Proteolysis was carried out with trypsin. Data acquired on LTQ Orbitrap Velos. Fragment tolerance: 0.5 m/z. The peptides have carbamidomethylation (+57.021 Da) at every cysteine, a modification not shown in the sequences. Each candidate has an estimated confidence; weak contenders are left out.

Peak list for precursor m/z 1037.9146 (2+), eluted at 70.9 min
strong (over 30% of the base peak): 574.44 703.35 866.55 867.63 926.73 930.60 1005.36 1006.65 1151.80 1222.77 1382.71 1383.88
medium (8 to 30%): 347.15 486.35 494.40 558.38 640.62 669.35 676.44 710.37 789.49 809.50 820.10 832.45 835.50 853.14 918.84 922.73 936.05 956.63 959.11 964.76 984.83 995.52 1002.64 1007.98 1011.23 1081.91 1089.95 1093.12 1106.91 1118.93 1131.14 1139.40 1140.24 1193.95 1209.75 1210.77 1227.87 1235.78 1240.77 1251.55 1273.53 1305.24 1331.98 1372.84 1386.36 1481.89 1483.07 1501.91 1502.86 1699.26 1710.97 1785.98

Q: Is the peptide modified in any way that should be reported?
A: Modifications to report: none.

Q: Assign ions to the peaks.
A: 1382.71 y12 | 866.55 y7 | 1222.77 y11 | 574.44 y5 | 1151.80 y10 | 703.35 y6 | 1383.88 y12+i | 867.63 y7+i | 1785.98 y16 | 1372.84 b12 | 835.50 b7-H2O | 347.15 y3 | 1209.75 b11 | 1481.89 y13

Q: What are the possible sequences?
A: CESGCVCADGLYENLDGR, 0.99

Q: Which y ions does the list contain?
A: y3, y5, y6, y7, y10, y11, y12, y13 and y16.

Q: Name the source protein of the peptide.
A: Mucin-6 (MUC6, F1NBL0), residues 758 to 775 (not unique: other genes encoding it, 2).

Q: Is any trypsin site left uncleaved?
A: None.

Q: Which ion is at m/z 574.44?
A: For m/z 574.44, the assignment is y5: the last 5 residues (NLDGR), charge 1+.